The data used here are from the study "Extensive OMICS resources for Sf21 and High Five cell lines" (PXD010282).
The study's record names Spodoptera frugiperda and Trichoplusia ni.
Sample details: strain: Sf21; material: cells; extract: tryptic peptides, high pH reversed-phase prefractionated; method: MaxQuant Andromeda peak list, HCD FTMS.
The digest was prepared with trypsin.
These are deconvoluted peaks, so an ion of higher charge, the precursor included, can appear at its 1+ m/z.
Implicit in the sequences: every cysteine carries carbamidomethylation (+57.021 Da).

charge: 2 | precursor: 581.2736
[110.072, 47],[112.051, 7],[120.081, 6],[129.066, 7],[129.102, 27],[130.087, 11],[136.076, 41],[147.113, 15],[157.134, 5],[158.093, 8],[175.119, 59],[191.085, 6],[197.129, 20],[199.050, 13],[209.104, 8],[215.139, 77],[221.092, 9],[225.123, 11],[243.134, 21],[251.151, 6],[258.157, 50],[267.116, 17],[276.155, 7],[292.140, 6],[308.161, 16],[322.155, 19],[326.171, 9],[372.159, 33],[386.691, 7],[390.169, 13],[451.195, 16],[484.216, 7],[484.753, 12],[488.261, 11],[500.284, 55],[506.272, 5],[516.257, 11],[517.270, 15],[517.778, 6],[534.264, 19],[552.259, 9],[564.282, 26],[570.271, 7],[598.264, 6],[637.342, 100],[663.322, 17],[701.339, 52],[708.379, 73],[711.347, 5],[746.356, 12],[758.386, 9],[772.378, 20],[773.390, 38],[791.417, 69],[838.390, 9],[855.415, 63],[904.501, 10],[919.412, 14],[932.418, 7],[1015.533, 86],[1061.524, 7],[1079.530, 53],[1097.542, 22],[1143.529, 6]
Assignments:
| m/z | ion |
|---|---|
| 175.119 | y1 +R |
| 322.155 | y2 +M[Oxidation] |
| 451.195 | y3 +E |
| 564.282 | y4 +L |
| 701.339 | y5 +H |
| 772.378 | y6 +A |
| 386.691 | y6²⁺ |
| 919.412 | y7 +M[Oxidation] |
| 243.134 | b2 +EL |
| 390.169 | b3 +M[Oxidation] |
| 598.264 | b5 +AH |
| 711.347 | b6 +L |
| 158.093 | y1-NH3 |
| 258.157 | y2-CH4SO |
| 500.284 | y4-CH4SO |
| 637.342 | y5-CH4SO |
| 708.379 | y6-CH4SO |
| 855.415 | y7-CH4SO |
| 225.123 | b2-H2O |
| 326.171 | b3-CH4SO |
| 372.159 | b3-H2O |
| 534.264 | b5-CH4SO |
| 215.139 | a2 |
| 570.271 | a5 |
| 110.072 | imm. H |
Peptide: ELM[Oxidation]AHLEM[Oxidation]R (confidence 99%)
Precursor error: +0.7 ppm